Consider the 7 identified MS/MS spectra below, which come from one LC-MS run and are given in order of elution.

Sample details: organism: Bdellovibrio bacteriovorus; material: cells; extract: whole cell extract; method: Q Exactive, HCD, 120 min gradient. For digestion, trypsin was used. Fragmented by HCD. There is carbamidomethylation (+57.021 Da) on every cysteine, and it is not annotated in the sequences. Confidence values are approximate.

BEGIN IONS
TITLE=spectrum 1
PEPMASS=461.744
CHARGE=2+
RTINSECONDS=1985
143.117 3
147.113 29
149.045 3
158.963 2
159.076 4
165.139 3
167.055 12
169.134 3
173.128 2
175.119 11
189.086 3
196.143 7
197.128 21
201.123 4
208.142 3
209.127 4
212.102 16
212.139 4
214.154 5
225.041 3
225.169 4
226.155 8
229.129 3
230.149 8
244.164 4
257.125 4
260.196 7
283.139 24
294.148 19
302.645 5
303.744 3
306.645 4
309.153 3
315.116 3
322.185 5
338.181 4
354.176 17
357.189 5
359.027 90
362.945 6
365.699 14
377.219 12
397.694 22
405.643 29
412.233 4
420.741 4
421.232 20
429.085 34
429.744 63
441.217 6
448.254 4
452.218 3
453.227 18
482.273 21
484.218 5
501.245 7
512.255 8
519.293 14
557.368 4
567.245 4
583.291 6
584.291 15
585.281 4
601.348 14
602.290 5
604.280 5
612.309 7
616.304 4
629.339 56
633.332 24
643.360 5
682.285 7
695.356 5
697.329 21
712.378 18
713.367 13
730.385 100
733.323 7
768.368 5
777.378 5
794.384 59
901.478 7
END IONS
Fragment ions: 147.113 (y1 +K), 294.148 (y2 +M(+15.99)), 441.217 (y3 +F), 512.255 (y4 +A), 583.291 (y5 +A), 697.329 (y6 +N), 794.384 (y7 +P), 397.694 (y7++), 226.155 (b2 +KP), 482.273 (b5 +NAA), 629.339 (b6 +F), 230.149 (y2-CH4SO), 377.219 (y3-CH4SO), 448.254 (y4-CH4SO), 519.293 (y5-CH4SO), 633.332 (y6-CH4SO), 730.385 (y7-CH4SO), 365.699 (y7-CH4SO++), 208.142 (b2-H2O), 209.127 (b2-NH3), 322.185 (b3-H2O), 612.309 (b6-NH3), 712.378 (b7-CH4SO), 601.348 (a6), 429.744 (precursor-CH4SO++), 453.227 (precursor-NH3++), 257.125 (int NAA), 283.139 (int PNA), 354.176 (int PNAA), 501.245 (int PNAAF)
Candidate sequences:
  KPNAAFM(+15.99)K	0.99
Calculated monoisotopic mass: 921.4742 Da
Explained intensity: 58%
Bond coverage: 7 of 7

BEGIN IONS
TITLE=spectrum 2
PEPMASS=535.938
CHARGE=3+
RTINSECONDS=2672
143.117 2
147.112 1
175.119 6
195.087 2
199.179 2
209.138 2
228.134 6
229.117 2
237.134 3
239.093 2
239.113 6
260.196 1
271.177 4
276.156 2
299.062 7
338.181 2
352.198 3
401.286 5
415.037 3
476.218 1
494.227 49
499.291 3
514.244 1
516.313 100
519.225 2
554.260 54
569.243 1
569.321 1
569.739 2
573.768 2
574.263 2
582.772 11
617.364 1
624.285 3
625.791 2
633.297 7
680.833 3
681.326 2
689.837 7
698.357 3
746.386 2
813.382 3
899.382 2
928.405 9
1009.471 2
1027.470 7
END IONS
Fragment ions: 147.112 (y1 +K), 569.321 (y4 +ERH), 698.357 (y5 +E), 813.382 (y6 +D), 928.405 (y7 +D), 1027.470 (y8 +V), 514.244 (y8++), 582.772 (y9++ +H), 633.297 (y10++ +T), 689.837 (y11++ +L), 746.386 (y12++ +I), 228.134 (b3 +GGI), 276.156 (y4-H2O++), 681.326 (y5-NH3), 1009.471 (y8-H2O), 573.768 (y9-H2O++), 574.263 (y9-NH3++), 624.285 (y10-H2O++), 680.833 (y11-H2O++), 338.181 (int THV), 352.198 (int LTH)
Candidate sequences:
  GGILTHVDDEERHK	0.99
Calculated monoisotopic mass: 1604.7907 Da
Explained intensity: 23%
Bond coverage: 10 of 13
Protein: NADH-quinone oxidoreductase subunit I (nuoI, Q6MIR9)

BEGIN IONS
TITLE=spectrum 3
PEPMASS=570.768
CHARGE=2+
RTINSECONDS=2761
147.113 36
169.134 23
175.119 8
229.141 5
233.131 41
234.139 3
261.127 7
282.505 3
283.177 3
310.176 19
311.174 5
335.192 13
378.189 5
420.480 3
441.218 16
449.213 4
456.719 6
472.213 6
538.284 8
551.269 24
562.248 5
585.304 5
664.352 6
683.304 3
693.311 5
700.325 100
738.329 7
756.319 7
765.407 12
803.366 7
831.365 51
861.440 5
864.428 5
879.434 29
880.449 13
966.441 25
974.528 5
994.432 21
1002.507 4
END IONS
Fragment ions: 147.113 (y1 +K), 310.176 (y2 +Y), 441.218 (y3 +M), 756.319 (y6 +AED), 456.719 (y7++ +R), 585.304 (b5), 700.325 (b6 +D), 831.365 (b7 +M), 994.432 (b8 +Y), 683.304 (b6-NH3), 803.366 (a7), 472.213 (int DRAE)
Candidate sequences:
  LDRAEDMYK	0.90
Calculated monoisotopic mass: 1139.5281 Da
Explained intensity: 50%
Bond coverage: 6 of 8
Protein: Adventurous gliding motility protein T (aglT, Q6MPL6)

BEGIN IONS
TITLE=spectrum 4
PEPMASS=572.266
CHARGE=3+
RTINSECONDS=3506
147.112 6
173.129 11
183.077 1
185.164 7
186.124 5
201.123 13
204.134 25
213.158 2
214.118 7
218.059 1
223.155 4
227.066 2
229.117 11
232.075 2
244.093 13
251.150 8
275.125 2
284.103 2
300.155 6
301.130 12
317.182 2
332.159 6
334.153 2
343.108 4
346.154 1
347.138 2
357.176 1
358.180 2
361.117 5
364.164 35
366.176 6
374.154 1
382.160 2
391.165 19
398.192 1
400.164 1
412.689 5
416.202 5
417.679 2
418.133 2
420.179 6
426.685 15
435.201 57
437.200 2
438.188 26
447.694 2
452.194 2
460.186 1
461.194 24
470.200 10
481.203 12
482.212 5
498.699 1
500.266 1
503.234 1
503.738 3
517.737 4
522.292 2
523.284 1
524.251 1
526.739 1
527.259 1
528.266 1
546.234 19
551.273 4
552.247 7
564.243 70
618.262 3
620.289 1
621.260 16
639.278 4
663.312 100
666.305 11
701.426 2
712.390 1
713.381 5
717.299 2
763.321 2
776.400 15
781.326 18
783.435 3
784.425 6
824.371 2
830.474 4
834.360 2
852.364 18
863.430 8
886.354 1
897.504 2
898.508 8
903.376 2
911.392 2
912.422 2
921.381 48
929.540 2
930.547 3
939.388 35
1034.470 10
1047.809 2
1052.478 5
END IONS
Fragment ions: 147.112 (y1 +K), 204.134 (y2 +G), 364.164 (y3 +C), 435.201 (y4 +A), 564.243 (y5 +E), 663.312 (y6 +V), 332.159 (y6++), 776.400 (y7 +I), 863.430 (y8 +S), 301.130 (b2 +YH), 438.188 (b3 +H), 551.273 (b4 +L), 666.305 (b5 +D), 781.326 (b6 +D), 391.165 (b6++), 852.364 (b7 +A), 426.685 (b7++), 939.388 (b8 +S), 470.200 (b8++), 1052.478 (b9 +I), 526.739 (b9++), 186.124 (y2-H2O), 346.154 (y3-H2O), 347.138 (y3-NH3), 546.234 (y5-H2O), 420.179 (b3-H2O), 763.321 (b6-H2O), 382.160 (b6-H2O++), 834.360 (b7-H2O), 417.679 (b7-H2O++), 921.381 (b8-H2O), 461.194 (b8-H2O++), 1034.470 (b9-H2O), 517.737 (b9-H2O++), 824.371 (a7), 173.129 (int SI-CO), 185.164 (int IV-CO), 201.123 (int SI), 213.158 (int IV), 218.059 (int CG), 223.155 (int HL-CO), 229.117 (int LD), 232.075 (int AC), 251.150 (int HL), 275.125 (int HH), 300.155 (int VEA), 343.108 (int EAC-H2O), 361.117 (int EAC), 366.176 (int HLD), 460.186 (int VEAC), 481.203 (int HLDD), 503.234 (int HHLD)
Candidate sequences:
  YHHLDDASIVEACGK	0.99
Calculated monoisotopic mass: 1713.7781 Da
Explained intensity: 83%
Bond coverage: 13 of 14
Protein: Pyruvate dehydrogenase E1 component (B9G79_16325, A0A1Z3NC53)

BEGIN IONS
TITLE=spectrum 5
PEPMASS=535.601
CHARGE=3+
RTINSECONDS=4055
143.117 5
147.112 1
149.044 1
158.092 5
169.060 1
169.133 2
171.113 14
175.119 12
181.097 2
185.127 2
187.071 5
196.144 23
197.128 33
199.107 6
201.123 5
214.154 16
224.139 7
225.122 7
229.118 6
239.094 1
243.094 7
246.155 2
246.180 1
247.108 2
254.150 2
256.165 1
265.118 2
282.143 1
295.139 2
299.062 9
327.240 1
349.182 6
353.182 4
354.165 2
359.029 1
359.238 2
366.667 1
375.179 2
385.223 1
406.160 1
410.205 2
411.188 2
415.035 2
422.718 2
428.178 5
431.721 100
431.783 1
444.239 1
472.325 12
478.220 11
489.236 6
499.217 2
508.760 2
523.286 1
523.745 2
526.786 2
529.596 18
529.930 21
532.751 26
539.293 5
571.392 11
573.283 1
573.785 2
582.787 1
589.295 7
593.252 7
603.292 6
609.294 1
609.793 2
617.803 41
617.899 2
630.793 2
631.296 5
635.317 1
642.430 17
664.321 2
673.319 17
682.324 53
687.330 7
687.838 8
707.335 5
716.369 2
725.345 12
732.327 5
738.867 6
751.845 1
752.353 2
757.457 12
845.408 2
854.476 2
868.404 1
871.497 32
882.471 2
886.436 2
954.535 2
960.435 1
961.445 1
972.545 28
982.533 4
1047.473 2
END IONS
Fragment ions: 175.119 (y1 +R), 349.182 (y3 +SS), 478.220 (y4 +E), 593.252 (y5 +D), 375.179 (y6++ +R), 431.721 (y7++ +I), 489.236 (y8++ +D), 532.751 (y9++ +S), 589.295 (y10++ +I), 617.803 (y11++ +G), 682.324 (y12++ +E), 738.867 (y13++ +I), 158.092 (y1-NH3), 732.327 (y6-NH3), 366.667 (y6-NH3++), 845.408 (y7-NH3), 422.718 (y7-H2O++), 960.435 (y8-NH3), 1047.473 (y9-NH3), 523.745 (y9-H2O++), 609.294 (y11-NH3++), 673.319 (y12-H2O++), 224.139 (b2-H2O), 225.122 (b2-NH3), 353.182 (b3-H2O), 354.165 (b3-NH3), 410.205 (b4-H2O), 411.188 (b4-NH3), 523.286 (b5-H2O), 725.345 (b7-H2O), 214.154 (a2), 529.596 (precursor-H2O+++), 143.117 (int GI-CO), 169.060 (int EG-H2O), 171.113 (int GI), 187.071 (int EG), 201.123 (int IS), 229.118 (int DI), 529.930 (precursor-H2O+++ isotope), 609.793 (y11-NH3++ isotope), 961.445 (y8-NH3 isotope)
Candidate sequences:
  QIEGISDIRDESSR	0.99
Calculated monoisotopic mass: 1603.7802 Da
Explained intensity: 60%
Bond coverage: 12 of 13
Protein: DNA gyrase subunit A (gyrA, A0A150WQX8)

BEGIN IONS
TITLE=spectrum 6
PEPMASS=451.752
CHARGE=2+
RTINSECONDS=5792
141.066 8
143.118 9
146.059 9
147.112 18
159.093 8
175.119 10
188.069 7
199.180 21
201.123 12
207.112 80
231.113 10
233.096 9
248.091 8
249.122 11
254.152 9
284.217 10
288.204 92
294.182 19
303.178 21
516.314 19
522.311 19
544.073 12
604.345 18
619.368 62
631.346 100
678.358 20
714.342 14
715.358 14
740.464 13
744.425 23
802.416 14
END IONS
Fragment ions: 175.119 (y1 +R), 288.204 (y2 +I), 516.314 (y4 +EV), 631.346 (y5 +D), 744.425 (y6 +I), 141.066 (b2-H2O), 254.152 (b3-H2O)
Candidate sequences:
  SAIDEVIR	0.99
Calculated monoisotopic mass: 901.4869 Da
Explained intensity: 37%
Bond coverage: 5 of 7

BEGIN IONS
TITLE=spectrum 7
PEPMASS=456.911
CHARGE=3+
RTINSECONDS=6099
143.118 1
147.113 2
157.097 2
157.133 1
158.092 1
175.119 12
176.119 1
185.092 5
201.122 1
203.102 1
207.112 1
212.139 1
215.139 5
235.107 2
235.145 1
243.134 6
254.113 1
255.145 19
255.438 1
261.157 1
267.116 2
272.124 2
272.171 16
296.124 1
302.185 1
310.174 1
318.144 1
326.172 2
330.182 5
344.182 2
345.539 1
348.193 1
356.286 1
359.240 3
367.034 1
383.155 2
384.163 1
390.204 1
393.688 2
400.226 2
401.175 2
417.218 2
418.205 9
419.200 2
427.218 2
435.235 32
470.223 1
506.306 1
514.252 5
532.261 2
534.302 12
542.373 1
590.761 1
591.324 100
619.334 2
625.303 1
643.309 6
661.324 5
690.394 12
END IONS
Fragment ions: 175.119 (y1 +R), 272.171 (y2 +P), 435.235 (y3 +Y), 534.302 (y4 +V), 591.324 (y5 +G), 690.394 (y6 +V), 243.134 (b2 +LE), 344.182 (b3 +T), 532.261 (b5 +TS), 158.092 (y1-NH3), 255.145 (y2-NH3), 418.205 (y3-NH3), 326.172 (b3-H2O), 427.218 (b4-H2O), 514.252 (b5-H2O), 661.324 (b6-H2O), 215.139 (a2), 157.097 (int VG), 185.092 (int TT-H2O), 203.102 (int TT), 207.112 (int SF-CO), 235.107 (int SF)
Candidate sequences:
  LETTSFVGVYPR	0.99
Calculated monoisotopic mass: 1367.7085 Da
Explained intensity: 80%
Bond coverage: 9 of 11
Protein: Uncharacterized protein (B9G79_05660, A0A1Z3N6I4)